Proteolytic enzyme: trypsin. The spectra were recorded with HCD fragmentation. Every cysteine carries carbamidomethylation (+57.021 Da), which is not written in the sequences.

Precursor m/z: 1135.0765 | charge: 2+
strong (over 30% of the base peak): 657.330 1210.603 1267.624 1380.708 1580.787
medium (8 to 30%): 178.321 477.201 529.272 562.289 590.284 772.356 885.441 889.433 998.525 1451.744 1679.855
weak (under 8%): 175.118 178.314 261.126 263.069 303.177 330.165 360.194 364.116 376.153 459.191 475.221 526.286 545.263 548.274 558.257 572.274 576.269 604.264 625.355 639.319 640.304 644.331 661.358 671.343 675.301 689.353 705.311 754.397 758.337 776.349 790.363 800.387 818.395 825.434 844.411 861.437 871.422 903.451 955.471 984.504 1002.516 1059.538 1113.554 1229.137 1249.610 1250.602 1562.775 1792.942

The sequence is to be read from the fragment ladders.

The 2+ precursor ion, m/z 1135.0765, has neutral mass 2268.138 Da.

In the y series, reading runs from the C-terminus and begins at water plus a proton (19.018):
y1 175.118: +156.100 = R
y2 303.177: +128.059 = Q
y4 529.272: +226.095 = a gap that may be E + P (this step gives no order)
y5 657.330: +128.058 = Q
y6 772.356: +115.026 = D
y7 885.441: +113.085 = L/I
y8 998.525: +113.084 = L/I
y9 1113.554: +115.029 = D
y10 1210.603: +97.049 = P
y11 1267.624: +57.021 = G
y12 1380.708: +113.084 = L/I
y13 1451.744: +71.036 = A
y14 1580.787: +129.043 = E
y15 1679.855: +99.068 = V
y16 1792.942: +113.087 = L/I
Last y -> MH+ (whole peptide): 476.20 = an unread stretch

Take a proton (1.007) as the start and read the b series from the N-terminus:
b ion 330.165: +329.158 = an unread stretch
b ion 477.201: +147.036 = M(+15.99)
b ion 590.284: +113.083 = L/I
b ion 689.353: +99.069 = V
b ion 818.395: +129.042 = E
b ion 889.433: +71.038 = A
b ion 1002.516: +113.083 = L/I
b ion 1059.538: +57.022 = G

The steps fix {329.158}M[Oxidation]LVEALGPDLLDQ{226.095}QR, where a mass stands for residues that they leave open. I and L are not distinguished.

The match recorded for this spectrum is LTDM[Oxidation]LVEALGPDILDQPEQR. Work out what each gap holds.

LTD accounts for the 329.158 gap (calc. 329.159).
PE accounts for the 226.095 gap (calc. 226.095).
Total: 2268.131 Da calculated, 2268.138 Da from the precursor.

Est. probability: 0.99
Annotation: 175.12 is y1 | 261.13 is int M[Oxidation]L | 263.07 is int DM[Oxidation] | 303.18 is y2 | 330.17 is b3 | 360.19 is int M[Oxidation]LV | 364.12 is int TDM[Oxidation] | 376.15 is int DM[Oxidation]L | 459.19 is b4-H2O | 475.22 is int DM[Oxidation]LV | 477.20 is b4 | 526.29 is b5-CH4SO | 529.27 is y4 | 562.29 is a5 | 572.27 is b5-H2O | 590.28 is b5 | 625.36 is b6-CH4SO | 639.32 is y5-H2O | 640.30 is y5-NH3 | 657.33 is y5 | 661.36 is a6 | 671.34 is b6-H2O | 689.35 is b6 | 754.40 is b7-CH4SO | 772.36 is y6 | 800.39 is b7-H2O | 818.40 is b7 | 825.43 is b8-CH4SO | 861.44 is a8 | 871.42 is b8-H2O | 885.44 is y7 | 889.43 is b8 | 984.50 is b9-H2O | 998.53 is y8 | 1002.52 is b9 | 1059.54 is b10 | 1113.55 is y9 | 1210.60 is y10 | 1249.61 is y11-H2O | 1250.60 is y11-NH3 | 1267.62 is y11 | 1380.71 is y12 | 1451.74 is y13 | 1562.78 is y14-H2O | 1580.79 is y14 | 1679.86 is y15 | 1792.94 is y16